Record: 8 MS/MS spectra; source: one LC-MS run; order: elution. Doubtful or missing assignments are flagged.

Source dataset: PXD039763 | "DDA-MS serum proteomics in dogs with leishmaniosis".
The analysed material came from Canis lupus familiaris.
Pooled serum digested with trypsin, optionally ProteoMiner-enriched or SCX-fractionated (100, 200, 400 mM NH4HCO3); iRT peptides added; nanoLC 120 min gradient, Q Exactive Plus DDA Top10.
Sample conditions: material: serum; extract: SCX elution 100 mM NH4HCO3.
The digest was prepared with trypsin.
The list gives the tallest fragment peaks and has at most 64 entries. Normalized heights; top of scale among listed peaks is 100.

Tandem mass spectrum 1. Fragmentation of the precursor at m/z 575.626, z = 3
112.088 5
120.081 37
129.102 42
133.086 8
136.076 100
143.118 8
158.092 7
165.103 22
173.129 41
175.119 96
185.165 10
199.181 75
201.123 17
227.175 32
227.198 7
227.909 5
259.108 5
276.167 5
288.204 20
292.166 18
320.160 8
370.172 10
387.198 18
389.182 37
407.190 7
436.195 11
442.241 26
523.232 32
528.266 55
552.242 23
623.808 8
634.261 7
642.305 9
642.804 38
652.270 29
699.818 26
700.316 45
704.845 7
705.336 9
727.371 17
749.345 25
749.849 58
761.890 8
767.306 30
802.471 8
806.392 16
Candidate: IIYYDSSRPSGVPDR
Probability correct: 90%
Elemental formula: C76H117N21O25 | Bond coverage: 6 of 14 | Observed mass: 1723.856 Da | Termini: one end was not made by the enzyme
Annotation:
- y1, 175.119
- y3, 387.198
- y7, 727.371
- y8^2+, 442.241
- y13^2+, 749.849
- y14^2+, 806.392
- b2, 227.175
- y1-17, 158.092
- y3-17, 370.172
- a2, 199.181
- R-17 immonium, 112.088
- Y immonium, 136.076

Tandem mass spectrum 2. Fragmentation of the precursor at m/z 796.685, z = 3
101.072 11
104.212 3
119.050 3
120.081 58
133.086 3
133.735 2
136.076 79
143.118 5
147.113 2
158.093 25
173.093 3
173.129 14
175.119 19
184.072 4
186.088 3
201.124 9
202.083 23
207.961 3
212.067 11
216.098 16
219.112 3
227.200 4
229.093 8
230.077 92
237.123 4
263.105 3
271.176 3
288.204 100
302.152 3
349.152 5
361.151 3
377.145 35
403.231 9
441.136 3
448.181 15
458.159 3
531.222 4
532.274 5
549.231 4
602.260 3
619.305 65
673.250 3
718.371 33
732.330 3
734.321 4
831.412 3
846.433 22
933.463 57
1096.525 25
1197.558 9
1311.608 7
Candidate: (+57.02)-GDFATANNNDNTYSQVSEDLR
Probability correct: 70%
Close rivals: something else, 30%
Observed mass: 2387.033 Da
Annotation:
- y1, 175.119
- y2, 288.204
- y3, 403.231
- y4, 532.274
- y5, 619.305
- y6, 718.371
- y7, 846.433
- y8, 933.463
- y9, 1096.525
- y11, 1311.608
- b2, 230.077
- b3, 377.145
- b4, 448.181
- b5, 549.231
- y1-17, 158.093
- y2-17, 271.176
- b2-18, 212.067
- b5-18, 531.222
- b6-18, 602.260
- a2, 202.083
- a3, 349.152
- internal AT, 173.093
- internal AN, 186.088
- internal NT, 216.098
- internal FA, 219.112
- internal NN, 229.093
- internal DF, 263.105
- Q immonium, 101.072
- F immonium, 120.081
- Y immonium, 136.076

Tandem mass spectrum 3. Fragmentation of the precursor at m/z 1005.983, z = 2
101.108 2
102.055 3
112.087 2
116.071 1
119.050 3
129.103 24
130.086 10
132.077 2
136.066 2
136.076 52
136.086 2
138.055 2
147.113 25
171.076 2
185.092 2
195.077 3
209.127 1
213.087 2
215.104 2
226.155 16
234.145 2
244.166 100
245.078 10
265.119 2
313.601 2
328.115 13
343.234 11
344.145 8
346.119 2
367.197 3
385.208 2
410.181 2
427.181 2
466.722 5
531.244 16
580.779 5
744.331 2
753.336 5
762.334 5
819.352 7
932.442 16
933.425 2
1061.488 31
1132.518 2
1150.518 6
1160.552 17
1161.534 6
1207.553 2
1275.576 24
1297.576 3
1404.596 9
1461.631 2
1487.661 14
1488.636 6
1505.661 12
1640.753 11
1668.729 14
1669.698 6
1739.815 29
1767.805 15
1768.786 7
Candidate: WEAGPLPQAEASASE(+57.02)WPK
Probability correct: 30%
Close rivals: something else, 70%
Observed mass: 2009.951 Da
Annotation:
- y1, 147.113
- y2, 244.166
- y8, 932.442
- y9, 1061.488
- y9^2+, 531.244
- y10, 1132.518
- b16, 1767.805
- y1-18, 129.103
- y1-17, 130.086
- y2-18, 226.155
- K immonium, 101.108
- E immonium, 102.055

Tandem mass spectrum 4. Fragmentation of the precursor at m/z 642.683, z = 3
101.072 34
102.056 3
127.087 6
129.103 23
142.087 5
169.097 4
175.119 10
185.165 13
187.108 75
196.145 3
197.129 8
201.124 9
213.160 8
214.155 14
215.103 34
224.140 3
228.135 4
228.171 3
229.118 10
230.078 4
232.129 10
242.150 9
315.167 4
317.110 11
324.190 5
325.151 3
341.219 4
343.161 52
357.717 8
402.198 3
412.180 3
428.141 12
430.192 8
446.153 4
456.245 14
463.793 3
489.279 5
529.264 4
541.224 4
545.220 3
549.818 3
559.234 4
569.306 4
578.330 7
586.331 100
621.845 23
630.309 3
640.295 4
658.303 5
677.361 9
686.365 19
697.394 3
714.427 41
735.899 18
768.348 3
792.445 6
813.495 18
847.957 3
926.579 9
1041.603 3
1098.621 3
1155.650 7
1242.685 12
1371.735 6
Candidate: EVNLVESGGDLVKPGGSLR
Probability correct: 75%
Close rivals: something else, 25%
Observed mass: 1925.027 Da
Annotation:
- y1, 175.119
- y5, 489.279
- y6, 586.331
- y7, 714.427
- y7^2+, 357.717
- y8, 813.495
- y9, 926.579
- y9^2+, 463.793
- y10, 1041.603
- y11, 1098.621
- y11^2+, 549.818
- y12, 1155.650
- y12^2+, 578.330
- y13, 1242.685
- y13^2+, 621.845
- y14, 1371.735
- y14^2+, 686.365
- y15^2+, 735.899
- y16^2+, 792.445
- b2, 229.118
- b3, 343.161
- b4, 456.245
- y6-17, 569.306
- y7-17, 697.394
- y14-18^2+, 677.361
- b3-18, 325.151
- a1, 102.056
- a2, 201.124
- a3, 315.167
- internal LV-28, 185.165
- internal LV, 213.160
- internal NL, 228.135
- internal VK, 228.171
- internal GGD, 230.078
- internal SGGD, 317.110

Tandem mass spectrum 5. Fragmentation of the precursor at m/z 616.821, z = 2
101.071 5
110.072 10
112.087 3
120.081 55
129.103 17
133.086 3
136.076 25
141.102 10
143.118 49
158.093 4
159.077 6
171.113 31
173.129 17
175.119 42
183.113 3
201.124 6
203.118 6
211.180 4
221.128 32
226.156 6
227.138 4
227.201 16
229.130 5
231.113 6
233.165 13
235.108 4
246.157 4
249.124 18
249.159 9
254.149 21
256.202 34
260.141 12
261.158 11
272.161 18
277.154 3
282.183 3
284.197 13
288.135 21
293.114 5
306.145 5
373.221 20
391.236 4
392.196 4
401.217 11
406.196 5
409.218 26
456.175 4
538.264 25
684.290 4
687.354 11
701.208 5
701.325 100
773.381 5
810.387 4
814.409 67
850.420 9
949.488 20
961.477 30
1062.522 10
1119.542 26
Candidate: LGTFLYEYAR
Probability correct: 99%
Elemental formula: C59H85N13O16 | Bond coverage: 9 of 9 | Protein: Albumin (ALB, P49822) | Observed mass: 1231.627 Da | Termini: one end was not made by the enzyme
Annotation:
- y1, 175.119
- y2, 246.157
- y3, 409.218
- y4, 538.264
- y5, 701.325
- y6, 814.409
- y7, 961.477
- y8, 1062.522
- y9, 1119.542
- b2, 171.113
- b3, 272.161
- y1-17, 158.093
- y2-17, 229.130
- y3-17, 392.196
- b3-18, 254.149
- b4-18, 401.217
- a2, 143.118
- internal GT, 159.077
- internal TF-28, 221.128
- internal TF-18, 231.113
- internal FL-28, 233.165
- internal YA, 235.108
- internal TF, 249.124
- internal LY-28, 249.159
- internal FL, 261.158
- internal LY, 277.154
- internal GTF-18, 288.135
- internal YE, 293.114
- internal GTF, 306.145
- internal LYE, 406.196
- internal YEY, 456.175
- R-17 immonium, 112.087
- F immonium, 120.081
- Y immonium, 136.076

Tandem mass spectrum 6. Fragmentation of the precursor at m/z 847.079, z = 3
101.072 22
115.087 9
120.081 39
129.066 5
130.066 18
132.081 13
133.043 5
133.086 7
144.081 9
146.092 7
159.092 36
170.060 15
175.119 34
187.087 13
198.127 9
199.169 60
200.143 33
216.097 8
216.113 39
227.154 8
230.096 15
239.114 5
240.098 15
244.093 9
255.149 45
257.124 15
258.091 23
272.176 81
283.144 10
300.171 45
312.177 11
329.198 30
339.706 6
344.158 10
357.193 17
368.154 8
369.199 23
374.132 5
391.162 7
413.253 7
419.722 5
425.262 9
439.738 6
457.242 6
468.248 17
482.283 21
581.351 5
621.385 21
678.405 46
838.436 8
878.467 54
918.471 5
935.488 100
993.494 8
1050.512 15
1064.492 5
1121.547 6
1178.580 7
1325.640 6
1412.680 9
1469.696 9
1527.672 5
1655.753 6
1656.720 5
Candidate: WLLSQQQADGSFQDPC(+57.02)PVLH(+57.02)R
Probability correct: 75%
Close rivals: something else, 25%
Observed mass: 2538.215 Da
Annotation:
- y1, 175.119
- y2, 369.199
- y3, 482.283
- y4, 581.351
- y5, 678.405
- y5^2+, 339.706
- y6, 838.436
- y6^2+, 419.722
- y7, 935.488
- y7^2+, 468.248
- y8, 1050.512
- y9, 1178.580
- y10, 1325.640
- y11, 1412.680
- y12, 1469.696
- y14, 1655.753
- b2, 300.171
- b3, 413.253
- a2, 272.176
- internal SQ, 216.097
- internal PC(+57.02)-28, 230.096
- internal QD, 244.093
- internal QQ, 257.124
- internal PC(+57.02), 258.091
- internal SQQ, 344.158
- internal FQD, 391.162
- internal LSQQ, 457.242
- Q immonium, 101.072
- F immonium, 120.081
- C(cam) immonium, 133.043
- W immonium, 159.092

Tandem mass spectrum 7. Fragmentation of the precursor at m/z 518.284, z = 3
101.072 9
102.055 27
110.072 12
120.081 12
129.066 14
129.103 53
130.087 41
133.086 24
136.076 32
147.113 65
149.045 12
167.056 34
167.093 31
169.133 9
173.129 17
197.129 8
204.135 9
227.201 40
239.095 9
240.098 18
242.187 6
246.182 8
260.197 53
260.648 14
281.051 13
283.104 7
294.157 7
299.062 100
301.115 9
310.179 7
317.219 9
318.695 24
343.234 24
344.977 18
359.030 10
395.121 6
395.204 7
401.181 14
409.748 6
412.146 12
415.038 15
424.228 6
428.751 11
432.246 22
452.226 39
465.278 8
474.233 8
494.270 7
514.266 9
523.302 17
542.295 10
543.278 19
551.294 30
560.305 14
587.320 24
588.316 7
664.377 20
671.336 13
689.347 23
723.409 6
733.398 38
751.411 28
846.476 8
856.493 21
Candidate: (+57.02)-SGIHVLSIEQGDLK
Probability correct: 65%
Close rivals: SGIH(+57.02)VLSIEQGDLK, 5%; something else, 30%
The peaks do not settle the modification site.
Observed mass: 1551.830 Da
Annotation for the first candidate:
- y1, 147.113
- y2, 260.197
- y4, 432.246
- y5, 560.305
- y6, 689.347
- b4, 452.226
- b5, 551.294
- b6, 664.377
- b7, 751.411
- y1-18, 129.103
- y1-17, 130.087
- y2-18, 242.187
- y5-18, 542.295
- y5-17, 543.278
- y6-18, 671.336
- b7-18, 733.398
- a4, 424.228
- a5, 523.302
- internal QGD, 301.115
- Q immonium, 101.072
- E immonium, 102.055
- H immonium, 110.072

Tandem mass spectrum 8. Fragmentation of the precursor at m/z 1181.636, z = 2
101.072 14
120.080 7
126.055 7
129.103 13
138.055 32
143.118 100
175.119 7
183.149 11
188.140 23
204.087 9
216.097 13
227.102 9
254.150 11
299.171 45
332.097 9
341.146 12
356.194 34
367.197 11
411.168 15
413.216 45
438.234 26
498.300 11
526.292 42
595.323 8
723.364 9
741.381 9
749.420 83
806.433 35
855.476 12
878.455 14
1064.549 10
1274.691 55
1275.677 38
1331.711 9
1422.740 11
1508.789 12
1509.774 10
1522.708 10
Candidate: (+57.02)-LQGGLSQLSFPLSVEPTLGAYK
Probability correct: 75%
Close rivals: something else, 25%
Observed mass: 2361.257 Da
Annotation:
- y4, 438.234
- y7, 749.420
- y8, 878.455
- y10, 1064.549
- y12, 1274.691
- y14, 1508.789
- b2, 299.171
- b3, 356.194
- b4, 413.216
- b5, 526.292
- b7, 741.381
- y1-18, 129.103
- b6-18, 595.323
- b7-18, 723.364
- a1, 143.118
- a5, 498.300
- internal SQ, 216.097
- internal EP, 227.102
- Q immonium, 101.072
- F immonium, 120.080